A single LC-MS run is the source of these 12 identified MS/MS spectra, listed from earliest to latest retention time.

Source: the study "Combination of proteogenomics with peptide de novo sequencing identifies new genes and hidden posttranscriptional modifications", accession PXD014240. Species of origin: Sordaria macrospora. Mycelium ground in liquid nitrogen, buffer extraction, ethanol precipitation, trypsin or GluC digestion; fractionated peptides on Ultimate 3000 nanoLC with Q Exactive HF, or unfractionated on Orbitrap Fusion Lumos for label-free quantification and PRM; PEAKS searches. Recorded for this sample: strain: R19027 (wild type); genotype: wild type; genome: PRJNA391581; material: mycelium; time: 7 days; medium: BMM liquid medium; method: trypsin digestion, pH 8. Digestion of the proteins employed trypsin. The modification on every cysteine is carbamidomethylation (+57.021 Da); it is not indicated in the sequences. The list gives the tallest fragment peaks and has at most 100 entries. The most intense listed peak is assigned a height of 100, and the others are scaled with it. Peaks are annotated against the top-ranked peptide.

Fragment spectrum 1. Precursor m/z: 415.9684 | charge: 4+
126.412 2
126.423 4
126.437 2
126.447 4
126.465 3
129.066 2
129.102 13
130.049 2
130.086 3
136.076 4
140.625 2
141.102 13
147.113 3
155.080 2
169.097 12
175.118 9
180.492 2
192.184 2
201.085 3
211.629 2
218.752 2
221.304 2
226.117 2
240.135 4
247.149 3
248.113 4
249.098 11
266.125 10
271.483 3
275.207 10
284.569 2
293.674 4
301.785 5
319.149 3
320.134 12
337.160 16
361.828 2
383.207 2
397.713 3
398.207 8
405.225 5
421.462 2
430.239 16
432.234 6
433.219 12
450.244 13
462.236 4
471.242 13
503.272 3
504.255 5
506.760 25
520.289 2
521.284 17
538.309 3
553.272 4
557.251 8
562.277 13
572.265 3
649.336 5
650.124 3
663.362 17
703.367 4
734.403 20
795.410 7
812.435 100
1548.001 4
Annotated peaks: 141.10 [internal-PA-CO], 169.10 [internal-PA], 175.12 [y1+], 201.09 [internal-AE], 248.11 [b2-H2O+], 249.10 [b2-NH3+], 266.13 [b2+], 271.48 [y7+++], 293.67 [y5++], 319.15 [b3-H2O+], 320.13 [b3-NH3+], 337.16 [b3+], 397.71 [y7-H2O++], 398.21 [y7-NH3++], 430.24 [y4+], 432.23 [b4-H2O+], 433.22 [b4-NH3+], 450.24 [b4+], 462.24 [y8-H2O++], 471.24 [y8++], 503.27 [b5-H2O+], 504.26 [b5-NH3+], 506.76 [y9++], 521.28 [b5+], 562.28 [y10-NH3++], 649.34 [b6+], 795.41 [y7-NH3+], 812.44 [y7+]
Suggested sequence: QHALAQAEPERPASR [0.99]
Formula: C69H113N25O23
Monoisotopic mass: 1659.8441 Da
Intensity explained: 68%

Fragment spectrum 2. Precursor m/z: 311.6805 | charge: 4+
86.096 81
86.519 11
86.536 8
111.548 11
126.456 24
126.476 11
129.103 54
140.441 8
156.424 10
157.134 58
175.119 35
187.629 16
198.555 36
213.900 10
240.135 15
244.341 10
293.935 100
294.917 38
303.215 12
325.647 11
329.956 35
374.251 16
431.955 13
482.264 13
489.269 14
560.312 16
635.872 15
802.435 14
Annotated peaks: 86.10 [L/I immonium], 157.13 [a2+], 175.12 [y1+], 187.63 [y3++], 303.22 [y2+], 374.25 [y3+], 489.27 [y4+], 560.31 [y5+], 802.44 [y7+]
Suggested sequence: AIEKELADAKR [0.99]
Formula: C53H94N16O18
Monoisotopic mass: 1242.6932 Da
Intensity explained: 38%

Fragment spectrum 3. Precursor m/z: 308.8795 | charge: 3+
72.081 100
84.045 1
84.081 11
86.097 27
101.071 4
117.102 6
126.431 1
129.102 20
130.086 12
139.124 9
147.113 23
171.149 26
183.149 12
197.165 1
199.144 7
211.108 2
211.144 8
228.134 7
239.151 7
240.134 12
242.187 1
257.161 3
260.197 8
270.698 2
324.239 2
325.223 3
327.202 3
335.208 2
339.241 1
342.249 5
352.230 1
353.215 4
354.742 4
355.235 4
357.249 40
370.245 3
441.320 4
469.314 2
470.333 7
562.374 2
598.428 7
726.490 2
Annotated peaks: 72.08 [V immonium], 84.05 [Q-NH3 immonium], 84.08 [K-NH3 immonium], 86.10 [L/I immonium], 101.07 [Q immonium], 129.10 [y1-H2O+], 130.09 [y1-NH3+], 147.11 [y1+], 171.15 [a2+], 183.15 [internal-IP-CO], 199.14 [b2+], 211.14 [internal-IP], 228.13 [internal-VQ], 242.19 [y2-H2O+], 257.16 [internal-QK], 260.20 [y2+], 327.20 [b3+], 339.24 [y3-H2O+], 355.24 [y6-NH3++], 357.25 [y3+], 370.25 [internal-QKI], 469.31 [internal-VQKI], 470.33 [y4+], 598.43 [y5+], 726.49 [y6+]
Suggested sequence: VVQKIPLK [0.99]
Formula: C44H81N11O10
Monoisotopic mass: 923.6168 Da
Intensity explained: 83%

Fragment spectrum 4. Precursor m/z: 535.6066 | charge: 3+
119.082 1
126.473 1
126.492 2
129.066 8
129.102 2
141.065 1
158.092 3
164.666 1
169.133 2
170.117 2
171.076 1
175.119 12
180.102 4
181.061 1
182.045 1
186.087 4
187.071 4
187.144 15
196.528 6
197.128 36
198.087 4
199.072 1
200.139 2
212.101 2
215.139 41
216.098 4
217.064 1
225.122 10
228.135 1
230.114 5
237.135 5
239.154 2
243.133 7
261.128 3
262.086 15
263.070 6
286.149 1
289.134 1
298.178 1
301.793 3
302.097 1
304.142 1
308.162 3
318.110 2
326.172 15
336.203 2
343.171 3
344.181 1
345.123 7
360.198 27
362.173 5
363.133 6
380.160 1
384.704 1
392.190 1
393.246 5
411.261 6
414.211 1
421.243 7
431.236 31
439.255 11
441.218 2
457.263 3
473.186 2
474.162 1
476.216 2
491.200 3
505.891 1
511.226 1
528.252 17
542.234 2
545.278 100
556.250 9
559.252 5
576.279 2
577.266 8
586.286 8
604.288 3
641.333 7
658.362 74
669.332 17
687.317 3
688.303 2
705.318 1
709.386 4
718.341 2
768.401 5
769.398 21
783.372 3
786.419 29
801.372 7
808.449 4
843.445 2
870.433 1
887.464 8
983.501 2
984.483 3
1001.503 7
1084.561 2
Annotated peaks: 129.07 [internal-AG], 158.09 [y1-NH3+], 175.12 [y1+], 186.09 [internal-NA], 198.09 [internal-NT-H2O], 200.14 [internal-IN-CO], 212.10 [internal-TQ-H2O], 215.14 [a2+], 216.10 [internal-NT], 225.12 [b2-H2O+], 228.14 [internal-IN], 230.11 [internal-TQ], 243.13 [b2+], 261.13 [internal-IM(ox)], 262.09 [internal-M(ox)N], 286.15 [y2-NH3+], 326.17 [b3-H2O+], 343.17 [y3-NH3+], 344.18 [b3+], 345.12 [internal-M(ox)NT-H2O], 360.20 [y3+], 362.17 [internal-TIM(ox)], 363.13 [internal-M(ox)NT], 414.21 [y4-NH3+], 431.24 [y4+], 439.26 [b4-H2O+], 457.26 [b4+], 476.22 [internal-TIM(ox)N], 528.25 [y5-NH3+], 545.28 [y5+], 586.29 [b5-H2O+], 641.33 [y6-NH3+], 658.36 [y6+], 718.34 [b6+], 769.40 [y7-NH3+], 786.42 [y7+], 801.37 [b7-H2O+], 870.43 [y8-NH3+], 887.46 [y8+], 983.50 [y9-H2O+], 984.48 [y9-NH3+], 1001.50 [y9+]
Suggested sequence: EITIM(ox)NTQINAGQR [0.99]
Formula: C65H113N21O24S
Monoisotopic mass: 1603.7988 Da
Intensity explained: 71%

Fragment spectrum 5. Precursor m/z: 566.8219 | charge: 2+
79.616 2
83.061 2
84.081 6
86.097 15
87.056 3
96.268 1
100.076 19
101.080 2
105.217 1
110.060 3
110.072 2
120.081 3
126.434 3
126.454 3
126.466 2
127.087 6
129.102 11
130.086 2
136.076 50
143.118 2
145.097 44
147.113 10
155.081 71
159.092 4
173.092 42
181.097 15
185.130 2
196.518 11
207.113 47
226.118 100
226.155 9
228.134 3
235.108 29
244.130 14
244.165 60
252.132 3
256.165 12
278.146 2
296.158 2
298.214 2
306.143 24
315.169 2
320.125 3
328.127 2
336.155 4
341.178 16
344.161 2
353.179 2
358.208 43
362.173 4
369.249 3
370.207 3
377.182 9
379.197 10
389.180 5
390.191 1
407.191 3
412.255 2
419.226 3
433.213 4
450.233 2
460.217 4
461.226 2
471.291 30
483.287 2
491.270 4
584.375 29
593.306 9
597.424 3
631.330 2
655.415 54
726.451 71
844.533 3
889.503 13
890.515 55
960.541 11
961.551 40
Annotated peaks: 84.08 [K-NH3 immonium], 86.10 [L/I immonium], 87.06 [N immonium], 129.10 [y1-H2O+], 130.09 [y1-NH3+], 136.08 [Y immonium], 145.10 [a2+], 147.11 [y1+], 155.08 [b2-H2O+], 173.09 [b2+], 185.13 [internal-AI], 207.11 [internal-AY-CO], 226.12 [b3-H2O+], 226.16 [y2-H2O+], 228.13 [internal-LN], 235.11 [internal-AY], 244.13 [b3+], 244.17 [y2+], 256.17 [internal-AAI], 298.21 [internal-AIL], 306.14 [internal-AYA], 336.16 [internal-TAY], 341.18 [y3-NH3+], 358.21 [y3+], 369.25 [internal-AAIL], 377.18 [internal-AYAA], 379.20 [a4+], 389.18 [b4-H2O+], 407.19 [b4+], 412.26 [internal-AILN], 419.23 [internal-YAAI], 460.22 [b5-H2O+], 471.29 [y4+], 584.38 [y5+], 655.42 [y6+], 726.45 [y7+], 889.50 [y8+], 960.54 [y9+]
Suggested sequence: ATAYAAILNPK [0.99]
Formula: C52H85N13O15
Monoisotopic mass: 1131.6288 Da
Intensity explained: 79%

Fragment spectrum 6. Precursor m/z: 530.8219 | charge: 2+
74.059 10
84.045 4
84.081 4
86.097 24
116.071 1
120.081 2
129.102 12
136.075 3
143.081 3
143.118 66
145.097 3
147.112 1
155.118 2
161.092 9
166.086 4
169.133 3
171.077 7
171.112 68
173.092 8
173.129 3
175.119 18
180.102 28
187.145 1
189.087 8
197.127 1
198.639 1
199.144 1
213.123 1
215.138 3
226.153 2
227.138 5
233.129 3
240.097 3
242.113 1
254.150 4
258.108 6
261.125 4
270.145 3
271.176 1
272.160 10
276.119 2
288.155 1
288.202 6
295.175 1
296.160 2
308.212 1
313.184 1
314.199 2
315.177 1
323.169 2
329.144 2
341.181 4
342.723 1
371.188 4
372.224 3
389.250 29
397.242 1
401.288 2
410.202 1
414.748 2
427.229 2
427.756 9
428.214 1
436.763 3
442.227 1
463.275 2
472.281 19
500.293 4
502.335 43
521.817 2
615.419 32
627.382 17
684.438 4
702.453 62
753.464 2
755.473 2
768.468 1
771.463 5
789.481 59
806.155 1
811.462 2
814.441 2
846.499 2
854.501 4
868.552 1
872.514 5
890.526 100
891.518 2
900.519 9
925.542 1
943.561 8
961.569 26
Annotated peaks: 74.06 [T immonium], 86.10 [L/I immonium], 143.12 [a2+], 145.10 [internal-AT-CO], 161.09 [internal-TS-CO], 171.08 [internal-TS-H2O], 171.11 [b2+], 173.09 [internal-AT], 175.12 [y1+], 187.15 [internal-LT-CO], 189.09 [internal-TS], 197.13 [internal-LT-H2O], 215.14 [internal-LT], 254.15 [b3-H2O+], 258.11 [internal-TSS-H2O], 270.15 [internal-SSL-H2O], 271.18 [y2-NH3+], 272.16 [b3+], 276.12 [internal-TSS], 288.16 [internal-SSL], 288.20 [y2+], 308.21 [y5++], 341.18 [b4-H2O+], 342.72 [y6-H2O++], 372.22 [y3-NH3+], 389.25 [y3+], 428.21 [b5-H2O+], 436.76 [y8-H2O++], 472.28 [y9-H2O++], 502.34 [y4+], 521.82 [prec-H2O++], 615.42 [y5+], 684.44 [y6-H2O+], 702.45 [y6+], 771.46 [y7-H2O+], 789.48 [y7+], 872.51 [y8-H2O+], 890.53 [y8+], 943.56 [y9-H2O+], 961.57 [y9+]
Suggested sequence: VATSSLLTIR [0.99]
Formula: C46H85N13O15
Monoisotopic mass: 1059.6288 Da
Intensity explained: 79%

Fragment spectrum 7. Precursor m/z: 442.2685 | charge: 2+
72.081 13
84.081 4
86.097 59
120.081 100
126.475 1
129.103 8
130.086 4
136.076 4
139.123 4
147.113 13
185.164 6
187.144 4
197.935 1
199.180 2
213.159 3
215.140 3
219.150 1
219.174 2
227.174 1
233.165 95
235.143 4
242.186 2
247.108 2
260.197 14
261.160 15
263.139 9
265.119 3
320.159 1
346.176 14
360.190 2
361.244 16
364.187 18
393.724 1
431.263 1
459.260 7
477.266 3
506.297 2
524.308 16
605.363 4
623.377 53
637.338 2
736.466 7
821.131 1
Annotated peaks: 72.08 [V immonium], 84.08 [K-NH3 immonium], 86.10 [L/I immonium], 120.08 [F immonium], 129.10 [y1-H2O+], 130.09 [y1-NH3+], 136.08 [Y immonium], 147.11 [y1+], 185.16 [internal-IV-CO], 187.14 [internal-TI-CO], 213.16 [internal-IV], 215.14 [internal-TI], 233.17 [a2+], 235.14 [internal-VY-CO], 242.19 [y2-H2O+], 247.11 [internal-YT-H2O], 260.20 [y2+], 261.16 [b2+], 263.14 [internal-VY], 265.12 [internal-YT], 346.18 [internal-VYT-H2O], 361.24 [y3+], 364.19 [internal-VYT], 506.30 [y4-H2O+], 524.31 [y4+], 605.36 [y5-H2O+], 623.38 [y5+], 736.47 [y6+]
Suggested sequence: FIVYTIK [0.99]
Formula: C45H70N8O10
Monoisotopic mass: 882.5215 Da
Intensity explained: 94%

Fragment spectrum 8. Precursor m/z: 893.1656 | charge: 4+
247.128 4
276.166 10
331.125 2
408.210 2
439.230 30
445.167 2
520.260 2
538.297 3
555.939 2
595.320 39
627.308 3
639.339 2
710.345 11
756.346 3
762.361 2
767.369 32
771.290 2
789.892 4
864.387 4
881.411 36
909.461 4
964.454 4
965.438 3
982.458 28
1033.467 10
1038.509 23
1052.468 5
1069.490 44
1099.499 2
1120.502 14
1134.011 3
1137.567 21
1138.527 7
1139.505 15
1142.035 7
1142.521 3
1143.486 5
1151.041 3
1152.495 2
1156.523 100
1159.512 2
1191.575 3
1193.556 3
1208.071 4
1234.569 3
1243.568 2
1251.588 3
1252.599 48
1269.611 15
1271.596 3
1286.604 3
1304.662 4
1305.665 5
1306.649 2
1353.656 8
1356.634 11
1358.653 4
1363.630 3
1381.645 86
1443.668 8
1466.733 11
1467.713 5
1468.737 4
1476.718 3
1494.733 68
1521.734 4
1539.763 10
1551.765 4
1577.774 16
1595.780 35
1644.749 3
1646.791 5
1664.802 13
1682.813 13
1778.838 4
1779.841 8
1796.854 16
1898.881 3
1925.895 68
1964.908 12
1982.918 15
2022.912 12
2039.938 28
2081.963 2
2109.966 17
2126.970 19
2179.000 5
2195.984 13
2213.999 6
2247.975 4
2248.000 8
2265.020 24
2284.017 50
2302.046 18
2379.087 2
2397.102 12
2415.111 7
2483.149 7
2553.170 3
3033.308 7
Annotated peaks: 276.17 [y2+], 331.13 [internal-SNE], 408.21 [b4+], 439.23 [y3+], 538.30 [y4+], 595.32 [y5+], 710.35 [y6+], 767.37 [y7+], 864.39 [y8-NH3+], 881.41 [y8+], 909.46 [b9+], 964.45 [y9-H2O+], 965.44 [y9-NH3+], 982.46 [y9+], 1038.51 [b10+], 1052.47 [y10-NH3+], 1069.49 [y10+], 1139.51 [y11-NH3+], 1156.52 [y11+], 1159.51 [y23++], 1251.59 [y12-H2O+], 1252.60 [b12+], 1269.61 [y12+], 1353.66 [a13+], 1356.63 [y13+], 1363.63 [b13-H2O+], 1381.65 [b13+], 1443.67 [y14+], 1466.73 [a14+], 1476.72 [b14-H2O+], 1494.73 [b14+], 1577.77 [b15-H2O+], 1595.78 [b15+], 1644.75 [y17+], 1664.80 [b16-H2O+], 1682.81 [b16+], 1778.84 [b17-H2O+], 1779.84 [b17-NH3+], 1796.85 [b17+], 1925.90 [b18+], 1964.91 [b19-H2O+], 1982.92 [b19+], 2022.91 [b20-NH3+], 2039.94 [b20+], 2126.97 [b21+], 2195.98 [b22-H2O+], 2214.00 [b22+], 2284.02 [b23-NH3+], 2397.10 [b24-NH3+], 2483.15 [b25-H2O+]
Suggested sequence: HGGRPIGSFEVDEITSNEGGSSSISSTNGDGVYTR [0.99]
Formula: C147H229N45O59
Monoisotopic mass: 3568.6302 Da
Intensity explained: 79%

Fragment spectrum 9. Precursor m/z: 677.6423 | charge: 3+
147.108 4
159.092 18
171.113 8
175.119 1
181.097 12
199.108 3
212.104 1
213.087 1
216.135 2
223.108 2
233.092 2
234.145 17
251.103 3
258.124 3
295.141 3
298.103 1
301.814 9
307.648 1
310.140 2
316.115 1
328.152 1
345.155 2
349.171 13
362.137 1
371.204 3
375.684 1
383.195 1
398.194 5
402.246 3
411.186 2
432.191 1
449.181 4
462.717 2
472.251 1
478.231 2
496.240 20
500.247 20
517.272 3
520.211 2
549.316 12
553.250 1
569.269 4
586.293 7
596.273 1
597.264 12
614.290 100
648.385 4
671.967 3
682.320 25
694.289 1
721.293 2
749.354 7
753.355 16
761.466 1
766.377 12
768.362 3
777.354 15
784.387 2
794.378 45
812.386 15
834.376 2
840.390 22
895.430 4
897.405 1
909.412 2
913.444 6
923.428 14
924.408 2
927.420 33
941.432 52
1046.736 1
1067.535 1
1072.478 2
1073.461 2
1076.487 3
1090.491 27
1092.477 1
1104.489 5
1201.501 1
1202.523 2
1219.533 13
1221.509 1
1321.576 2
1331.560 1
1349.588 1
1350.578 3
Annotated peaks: 159.09 [W immonium], 171.11 [internal-PT-CO], 181.10 [internal-PT-H2O], 199.11 [internal-PT], 212.10 [internal-NP], 216.14 [y2-H2O+], 223.11 [internal-YS-CO], 233.09 [internal-YS-H2O], 234.15 [y2+], 251.10 [internal-YS], 258.12 [internal-AW], 307.65 [b5++], 310.14 [internal-PTE-H2O], 328.15 [internal-PTE], 345.16 [internal-SAW], 349.17 [y3+], 371.20 [b3+], 432.19 [internal-SSAW], 449.18 [internal-WFD], 472.25 [a4+], 478.23 [y4-H2O+], 496.24 [y4+], 500.25 [b4+], 586.29 [a5+], 596.27 [b10++], 597.26 [b5-NH3+], 614.29 [b5+], 671.97 [prec-NH3+++], 682.32 [y5+], 753.36 [y6+], 794.38 [b7-H2O+], 812.39 [b7+], 840.39 [y7+], 909.41 [y8-H2O+], 923.43 [b8-H2O+], 924.41 [b8-NH3+], 927.42 [y8+], 941.43 [b8+], 1072.48 [y9-H2O+], 1073.46 [y9-NH3+], 1090.49 [y9+], 1104.49 [b9+], 1219.53 [y10+], 1349.59 [b12+]
Suggested sequence: RDVENPTEYSSAWFDSK [0.99]
Formula: C89H127N23O32
Monoisotopic mass: 2029.9017 Da
Intensity explained: 80%

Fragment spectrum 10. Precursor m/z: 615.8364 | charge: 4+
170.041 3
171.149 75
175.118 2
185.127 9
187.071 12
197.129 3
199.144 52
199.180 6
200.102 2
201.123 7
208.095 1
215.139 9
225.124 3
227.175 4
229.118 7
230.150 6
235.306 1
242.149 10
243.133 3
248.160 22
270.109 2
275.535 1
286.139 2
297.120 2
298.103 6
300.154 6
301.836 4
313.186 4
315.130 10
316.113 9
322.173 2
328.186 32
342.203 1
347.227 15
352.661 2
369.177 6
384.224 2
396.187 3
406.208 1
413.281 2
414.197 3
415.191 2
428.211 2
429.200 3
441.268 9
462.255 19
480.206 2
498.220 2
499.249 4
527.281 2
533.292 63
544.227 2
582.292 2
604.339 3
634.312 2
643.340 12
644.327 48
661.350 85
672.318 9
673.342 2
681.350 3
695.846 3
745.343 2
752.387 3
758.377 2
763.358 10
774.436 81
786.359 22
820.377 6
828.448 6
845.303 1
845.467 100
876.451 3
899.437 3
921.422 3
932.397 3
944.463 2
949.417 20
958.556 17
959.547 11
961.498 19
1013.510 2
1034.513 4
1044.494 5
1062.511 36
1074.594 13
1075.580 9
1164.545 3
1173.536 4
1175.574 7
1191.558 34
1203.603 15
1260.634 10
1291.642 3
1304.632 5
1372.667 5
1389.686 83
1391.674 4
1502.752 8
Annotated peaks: 171.15 [a2+], 185.13 [internal-IA], 187.07 [internal-EG], 199.14 [b2+], 199.18 [internal-II-CO], 200.10 [internal-QA], 201.12 [internal-VT], 215.14 [internal-EI-CO], 225.12 [internal-EI-H2O], 227.18 [internal-II], 229.12 [internal-VE], 230.15 [y2-H2O+], 242.15 [internal-LQ], 243.13 [internal-EI], 248.16 [y2+], 286.14 [internal-ADV], 298.10 [internal-EGE-H2O], 300.15 [internal-IEG], 313.19 [internal-ALQ], 315.13 [internal-QAD], 316.11 [internal-EGE], 322.17 [y6-H2O++], 328.19 [b3+], 342.20 [internal-VEI], 347.23 [y3+], 384.22 [internal-ALQA], 406.21 [internal-YNK], 414.20 [internal-QADV], 428.21 [internal-LQAD], 429.20 [internal-IEGE], 441.27 [b4+], 462.26 [y4+], 533.29 [y5+], 604.34 [b5+], 643.34 [y6-H2O+], 644.33 [y6-NH3+], 661.35 [y6+], 774.44 [y7+], 828.45 [b7-H2O+], 845.47 [y8+], 944.46 [b8-NH3+], 958.56 [y9+], 961.50 [b8+], 1074.59 [b9+], 1260.63 [b11+], 1372.67 [b12-NH3+], 1389.69 [b12+], 1502.75 [b13+]
Suggested sequence: VVEIYNKDIEGEIIALQADVTK [0.99]
Formula: C110H182N26O37
Monoisotopic mass: 2459.3159 Da
Intensity explained: 76%

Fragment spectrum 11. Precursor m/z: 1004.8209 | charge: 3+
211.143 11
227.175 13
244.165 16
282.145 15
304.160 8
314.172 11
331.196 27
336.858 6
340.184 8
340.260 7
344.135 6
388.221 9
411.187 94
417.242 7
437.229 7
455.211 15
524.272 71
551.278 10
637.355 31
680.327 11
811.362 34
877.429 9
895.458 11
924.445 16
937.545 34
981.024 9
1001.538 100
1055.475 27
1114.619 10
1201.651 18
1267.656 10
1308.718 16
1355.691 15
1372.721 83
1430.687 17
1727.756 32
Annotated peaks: 227.18 [b2+], 244.17 [y2+], 314.17 [y3-NH3+], 331.20 [y3+], 340.18 [internal-PIE], 340.26 [b3+], 388.22 [y4+], 455.21 [internal-PIED], 551.28 [y5+], 680.33 [y6+], 811.36 [y7+], 924.45 [y8+], 1055.48 [y9+], 1267.66 [b12-H2O+], 1727.76 [y15+]
Suggested sequence: LLLINGTQDGLM(ox)PIEDSMMLMEYGSPK [0.85]; else another sequence or form [0.15]
Formula: C130H214N30O43S4
Monoisotopic mass: 3011.4364 Da
Intensity explained: 30%

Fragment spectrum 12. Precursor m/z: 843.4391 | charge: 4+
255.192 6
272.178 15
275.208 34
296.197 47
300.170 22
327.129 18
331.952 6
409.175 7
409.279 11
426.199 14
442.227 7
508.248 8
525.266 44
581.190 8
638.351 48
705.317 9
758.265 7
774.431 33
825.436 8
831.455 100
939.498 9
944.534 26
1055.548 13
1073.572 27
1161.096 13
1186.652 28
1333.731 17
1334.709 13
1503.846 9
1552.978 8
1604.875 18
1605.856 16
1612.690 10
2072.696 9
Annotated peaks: 275.21 [y2+], 296.20 [internal-PVV], 300.17 [internal-LW], 327.13 [b3+], 409.18 [b4-NH3+], 409.28 [internal-PVVL], 426.20 [b4+], 508.25 [b5-NH3+], 525.27 [b5+], 638.35 [b6+], 774.43 [y7+], 831.46 [y8+], 944.53 [y9+], 1073.57 [y10+], 1186.65 [y11+], 1333.73 [y12+], 1503.85 [y14+], 1604.88 [y15+]
Suggested sequence: NDPVVLWLNGGPGCSSLTGLFLELGPSSIDKK [0.90]
Formula: C151H240N38O47S
Monoisotopic mass: 3369.7279 Da
Intensity explained: 77%